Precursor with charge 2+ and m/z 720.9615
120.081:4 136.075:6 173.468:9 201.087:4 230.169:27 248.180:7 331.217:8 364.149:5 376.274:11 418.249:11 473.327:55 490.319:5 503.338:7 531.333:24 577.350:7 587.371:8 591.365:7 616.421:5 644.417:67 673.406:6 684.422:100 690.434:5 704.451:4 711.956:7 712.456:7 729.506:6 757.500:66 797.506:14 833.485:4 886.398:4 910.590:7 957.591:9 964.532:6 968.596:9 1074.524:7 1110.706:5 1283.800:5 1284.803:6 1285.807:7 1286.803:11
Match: [TMT6plex]-TSLLIPNPK[TMT6plex]
Confidence: near certain
Alternatives: none in contention
Elemental formula: C61[13C]8H119N13[15N]2O17; Theoretical neutral mass: 1439.9117 Da; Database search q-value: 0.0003; Taxon: Chaetomium thermophilum; Observed mass: 1439.908 Da; Order not shown by the fragments: none
Matched peaks: 684.42: y(4); 644.42: b(4); 757.50: b(5); 473.33: y(2); 230.17: cleaved tag; 531.33: b(3); 797.51: y(5); 376.27: y(1); 418.25: b(2); 968.60: b(7); 587.37: y(3); 331.22: b(1); 712.46: precursor-H2O^2+i; 711.96: precursor-H2O^2; 910.59: y(6); 503.34: a(3); 729.51: a(5); 1110.71: y(8); 616.42: a(4)

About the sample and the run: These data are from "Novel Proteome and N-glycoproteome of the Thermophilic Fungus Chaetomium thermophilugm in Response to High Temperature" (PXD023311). Biological source: Thermochaetoides thermophila. Sample conditions: strain: CGMCC 3.17990; material: mycelium; medium: CCM medium; time: 3 days growth; temperature: 30, 50 and 55 °C mixed in one TMT set; fraction: 11. Peptides were generated by digestion with trypsin. Fragment spectra were generated by HCD and measured on Q Exactive Plus.